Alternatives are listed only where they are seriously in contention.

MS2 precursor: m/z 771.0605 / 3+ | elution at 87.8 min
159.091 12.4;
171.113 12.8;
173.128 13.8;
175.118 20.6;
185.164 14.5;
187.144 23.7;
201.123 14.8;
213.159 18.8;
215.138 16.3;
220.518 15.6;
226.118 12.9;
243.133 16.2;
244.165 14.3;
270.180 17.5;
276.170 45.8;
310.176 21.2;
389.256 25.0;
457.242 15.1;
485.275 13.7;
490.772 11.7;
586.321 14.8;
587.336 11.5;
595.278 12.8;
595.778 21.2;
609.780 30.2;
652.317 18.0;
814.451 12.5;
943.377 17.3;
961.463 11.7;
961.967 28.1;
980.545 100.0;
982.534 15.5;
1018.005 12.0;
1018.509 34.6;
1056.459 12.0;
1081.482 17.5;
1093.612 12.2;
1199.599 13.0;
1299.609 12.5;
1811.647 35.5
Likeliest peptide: FKIGDQ[Deamidated]EFDHLPALLEFYK
Confidence in the match: moderate, 80%
Precursor neutral mass: 2310.160 Da
Fragment matches:
y8: 980.545
b2: 276.170
y17 2+: 1018.509
b10 2+: 609.780
y16 2+: 961.967
b3: 389.256
y2: 310.176
b9: 1081.482
internal-LE-CO: 215.138
internal-LE: 243.133
y3: 457.242
internal-IG: 171.113
y9: 1093.612
y8 2+: 490.772

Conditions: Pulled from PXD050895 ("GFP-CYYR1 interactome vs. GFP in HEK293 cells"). The sample analysed here came from Homo sapiens. The proteins were cleaved with trypsin. Note that the data were acquired on Q Exactive HF-X with HCD fragmentation.